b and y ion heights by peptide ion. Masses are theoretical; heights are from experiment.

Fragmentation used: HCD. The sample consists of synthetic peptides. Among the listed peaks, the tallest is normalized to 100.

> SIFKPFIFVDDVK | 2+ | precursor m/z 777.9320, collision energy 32
1079.5771	100.0 <y9>
201.1234	38.0 <b2>
246.1812	25.0 <y2>
604.3397	17.0 <y10++>
722.3719	17.0 <y6>
147.1128	15.0 <y1>
835.4560	12.0 <y7>
476.2351	10.0 <y4>
575.3035	10.0 <y5>
348.1918	8.0 <b3>
982.5244	8.0 <y8>
1207.6721	8.0 <y10>
361.2082	7.0 <y3>
540.2922	7.0 <y9++>
833.4920	6.0 <b7>
1309.6827	6.0 <b11>
1354.7406	6.0 <y11>
720.4079	4.0 <b6>
980.5604	4.0 <b8>
573.3395	3.0 <b5>
677.8739	2.0 <y11++>
1194.6558	1.0 <b10>
1408.7511	1.0 <b12>

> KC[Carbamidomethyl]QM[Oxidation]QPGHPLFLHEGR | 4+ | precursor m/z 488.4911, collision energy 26
484.7693	100.0 <y8++>
630.3358	66.7 <y11++>
361.1830	33.3 <y3>
492.2129	33.3 <b8++>
498.2419	33.3 <y4>
608.2874	33.3 <y15+++>
249.6246	27.8 <y4++>
420.5596	27.8 <y11+++>
670.8156	22.2 <b11++>
727.3576	22.2 <b12++>
968.5312	22.2 <y8>
553.2987	16.7 <y9++>
758.3944	16.7 <y6>
232.1404	11.1 <y2>
369.2016	11.1 <y9+++>
564.2269	11.1 <b4>
581.8094	11.1 <y10++>
597.2814	11.1 <b10++>
611.3260	11.1 <y5>
692.2855	11.1 <b5>
846.3597	11.1 <b7>
282.6171	5.6 <b4++>
417.1915	5.6 <b3>
530.9271	5.6 <b13+++>
767.8828	5.6 <y13++>

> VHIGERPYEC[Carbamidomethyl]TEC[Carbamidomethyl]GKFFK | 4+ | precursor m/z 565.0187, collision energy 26
674.3134	100.0 <y16+++>
237.1346	47.0 <b2>
636.6187	40.0 <y15+++>
350.2187	12.0 <b3>
786.3967	11.0 <y6>
147.1128	8.0 <y1>
393.7020	6.0 <y6++>
719.9997	6.0 <y17+++>
736.3354	6.0 <b12++>
621.2902	5.0 <b10++>
671.8141	5.0 <b11++>
704.3206	5.0 <b17+++>
915.4393	5.0 <y7>
588.7625	4.0 <y9++>
626.3661	4.0 <y5>
541.2749	3.0 <b9++>
294.1812	2.0 <y2>
441.2496	2.0 <y3>
508.7471	2.0 <y8++>
653.2838	2.0 <y10++>
655.2979	2.0 <b16+++>
783.3418	2.0 <y12++>
925.9136	2.0 <y14++>
954.4244	2.0 <y15++>
1016.4870	2.0 <y8>
346.6956	1.0 <b6++>
522.5636	1.0 <y12+++>
908.9089	1.0 <b15++>

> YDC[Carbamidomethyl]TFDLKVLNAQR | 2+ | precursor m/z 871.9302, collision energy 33
700.4100	100.0 <y6>
828.5050	87.0 <y7>
941.5891	82.0 <y8>
601.3416	70.0 <y5>
1056.6160	63.0 <y9>
1203.6844	59.0 <y10>
732.8850	39.0 <y12++>
175.1190	38.0 <y1>
1304.7321	34.0 <y11>
488.2576	33.0 <y4>
602.3458	27.0 <y10++>
439.1282	24.0 <b3>
279.0975	20.0 <b2>
790.3985	18.0 <y13++>
802.2712	17.0 <b6>
374.2146	16.0 <y3>
915.3553	10.0 <b7>
528.8116	8.0 <y9++>
1142.5187	7.0 <b9>

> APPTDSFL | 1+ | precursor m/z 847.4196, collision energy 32
776.3825	100.0 <y7>
169.0972	40.0 <b2>
679.3297	25.0 <y6>
716.3250	22.0 <b7>
482.2245	13.0 <b5>
569.2566	11.0 <b6>
266.1499	8.0 <b3>
367.1976	7.0 <b4>
279.1703	3.0 <y2>

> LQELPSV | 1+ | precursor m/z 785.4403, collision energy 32
371.1925	100.0 <b3>
302.1711	64.0 <y3>
242.1499	61.0 <b2>
484.2766	9.0 <b4>
415.2551	8.0 <y4>
205.1183	7.0 <y2>

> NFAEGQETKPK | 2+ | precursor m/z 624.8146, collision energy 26
987.5106	100.0 <y9>
262.1186	71.0 <b2>
916.4734	66.0 <y8>
787.4308	61.0 <y7>
244.1656	45.0 <y2>
333.1557	41.0 <b3>
494.2589	40.0 <y9++>
567.7931	33.0 <y10++>
462.1983	18.0 <b4>
1005.4636	13.0 <b9>
473.3082	11.0 <y4>
602.3508	10.0 <y5>
372.2605	8.0 <y3>
730.4094	8.0 <y6>
776.3210	8.0 <b7>
647.2784	5.0 <b6>
877.3687	5.0 <b8>
458.7404	3.0 <y8++>
147.1128	2.0 <y1>
519.2198	2.0 <b5>
394.2191	1.0 <y7++>

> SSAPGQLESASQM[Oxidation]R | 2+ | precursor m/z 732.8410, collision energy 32
610.2904	100.0 <y11++>
824.3567	32.0 <y7>
695.3141	27.0 <y6>
937.4407	24.0 <y8>
645.8090	17.0 <y12++>
1219.5736	13.0 <y11>
1122.5208	12.0 <y10>
537.2449	10.0 <y4>
608.2820	10.0 <y5>
1065.4994	4.0 <y9>
175.0713	3.0 <b2>
175.1190	3.0 <y1>
450.2129	3.0 <y3>
246.1084	2.0 <b3>
322.1544	2.0 <y2>
528.2413	2.0 <b6>
641.3253	2.0 <b7>
533.2533	1.0 <y9++>
770.3679	1.0 <b8>

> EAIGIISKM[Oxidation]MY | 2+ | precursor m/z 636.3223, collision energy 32
201.0870	100.0 <b2>
788.3681	76.0 <y6>
675.2841	71.0 <y5>
958.4736	44.0 <y8>
371.1925	41.0 <b4>
182.0812	37.0 <y1>
460.1570	36.0 <y3>
588.2520	33.0 <y4>
484.2766	18.0 <b5>
314.1711	14.0 <b3>
313.1216	13.0 <y2>
901.4521	10.0 <y7>
1071.5577	8.0 <y9>
597.3607	7.0 <b6>
812.4876	7.0 <b8>
684.3926	5.0 <b7>
394.6877	2.0 <y6++>
451.2297	2.0 <y7++>
480.2652	2.0 <b9++>
1090.5635	2.0 <b10>

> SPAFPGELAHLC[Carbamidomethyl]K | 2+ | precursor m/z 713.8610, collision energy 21
1024.5244	100.0 <y9>
403.1976	57.0 <b4>
256.1292	25.0 <b3>
586.3000	18.0 <y10++>
621.8186	16.0 <y11++>
512.7659	12.0 <y9++>
1171.5929	8.0 <y10>
147.1128	7.0 <y1>
307.1435	7.0 <y2>
670.3450	6.0 <y12++>
1120.5786	5.0 <b11>
185.0921	4.0 <b2>
557.2864	4.0 <y4>
628.3235	4.0 <y5>
870.4356	4.0 <b9>
1242.6300	4.0 <y11>
640.8082	3.0 <b12++>
686.3144	3.0 <b7>

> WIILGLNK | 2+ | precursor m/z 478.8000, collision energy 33
657.4294	100.0 <y6>
544.3453	44.2 <y5>
431.2613	38.4 <y4>
770.5134	36.0 <y7>
261.1557	32.6 <y2>
300.1707	30.2 <b2>
147.1128	10.5 <y1>
374.2398	8.1 <y3>
413.2547	4.7 <b3>
526.3388	2.3 <b4>

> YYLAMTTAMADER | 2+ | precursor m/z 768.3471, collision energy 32
327.1339	100.0 <b2>
894.3986	76.0 <y8>
1096.4762	72.0 <y10>
1025.4391	69.0 <y9>
304.1616	60.0 <y2>
1209.5602	53.0 <y11>
793.3509	39.0 <y7>
440.2180	35.0 <b3>
692.3032	26.0 <y6>
175.1190	20.0 <y1>
621.2661	16.0 <y5>
511.2551	12.0 <b4>
490.2256	10.0 <y4>
419.1885	5.0 <y3>
1372.6235	4.0 <y12>

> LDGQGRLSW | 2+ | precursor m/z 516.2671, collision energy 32
803.4158	100.0 <y7>
918.4428	68.0 <y8>
618.3358	48.0 <y5>
229.1183	26.0 <b2>
205.0972	17.0 <y1>
827.4370	12.0 <b8>
292.1292	11.0 <y2>
746.3944	10.0 <y6>
627.3209	8.0 <b6>
286.1397	4.0 <b3>
740.4050	4.0 <b7>
561.3143	3.0 <y4>
402.2116	1.0 <y7++>